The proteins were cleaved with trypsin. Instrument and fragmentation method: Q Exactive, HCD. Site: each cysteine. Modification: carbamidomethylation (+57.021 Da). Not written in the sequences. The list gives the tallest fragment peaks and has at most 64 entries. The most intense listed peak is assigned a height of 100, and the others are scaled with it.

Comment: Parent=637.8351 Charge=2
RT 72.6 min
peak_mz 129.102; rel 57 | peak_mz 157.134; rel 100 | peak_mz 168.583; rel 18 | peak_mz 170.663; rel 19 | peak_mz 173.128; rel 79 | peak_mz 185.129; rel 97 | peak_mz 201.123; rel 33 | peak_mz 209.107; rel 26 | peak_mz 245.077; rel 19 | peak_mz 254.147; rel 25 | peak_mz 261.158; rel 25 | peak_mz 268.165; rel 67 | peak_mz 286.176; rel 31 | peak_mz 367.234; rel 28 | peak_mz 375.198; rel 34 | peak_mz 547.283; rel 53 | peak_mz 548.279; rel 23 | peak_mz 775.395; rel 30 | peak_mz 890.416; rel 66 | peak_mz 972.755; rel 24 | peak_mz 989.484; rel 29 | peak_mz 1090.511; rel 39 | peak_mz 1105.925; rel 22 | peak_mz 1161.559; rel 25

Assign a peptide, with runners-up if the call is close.
LATVDEVTANKN (prob. 99%)

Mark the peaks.
a2 at 157.134, int TV-CO at 173.128, b2 at 185.129, int TV at 201.123, int DE at 245.077, y2 at 261.158, b3-H2O at 268.165, b3 at 286.176, b4-H2O at 367.234, y3 at 375.198, y5 at 547.283, y7 at 775.395, y8 at 890.416, y9 at 989.484, y11 at 1161.559